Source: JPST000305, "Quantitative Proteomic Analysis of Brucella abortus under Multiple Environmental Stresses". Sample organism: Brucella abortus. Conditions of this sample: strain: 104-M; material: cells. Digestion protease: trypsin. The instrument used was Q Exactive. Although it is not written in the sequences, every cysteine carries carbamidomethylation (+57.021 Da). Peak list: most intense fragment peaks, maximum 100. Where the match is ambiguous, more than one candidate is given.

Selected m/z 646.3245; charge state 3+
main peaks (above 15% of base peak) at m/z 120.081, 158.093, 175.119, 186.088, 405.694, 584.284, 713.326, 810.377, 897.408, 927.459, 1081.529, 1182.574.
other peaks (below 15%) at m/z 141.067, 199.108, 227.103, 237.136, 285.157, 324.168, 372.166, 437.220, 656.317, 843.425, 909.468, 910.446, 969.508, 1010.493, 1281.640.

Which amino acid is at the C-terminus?
Arginine (R).

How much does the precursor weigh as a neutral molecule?
The m/z less the proton mass (1.00728), all multiplied by 3, is 1935.952 Da.

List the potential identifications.
NAVFSHVTALSPEFFDR
Certainty: secure, 99%
Not ruled out: none in contention

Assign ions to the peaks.
y1 = 175.119, y3 = 437.220, y4 = 584.284, y5 = 713.326, y6 = 810.377, y6^2 = 405.694, y7 = 897.408, y8 = 1010.493, y9 = 1081.529, y10 = 1182.574, y11 = 1281.640, b2 = 186.088, b3 = 285.157, b6 = 656.317, b9 = 927.459, b9-H2O = 909.468, b9-NH3 = 910.446, a2 = 158.093, internal PE-CO = 199.108, internal PE = 227.103, internal HV = 237.136, internal SHV = 324.168, internal FSH = 372.166, imm F = 120.081

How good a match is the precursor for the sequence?
Using the theoretical m/z of 646.3232, one obtains an error of +1.9 ppm.

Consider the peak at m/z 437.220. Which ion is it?
Ion y3 is the peak at m/z 437.220: the last 3 residues (FDR), charge 1+.

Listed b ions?
b2, b3, b6 and b9.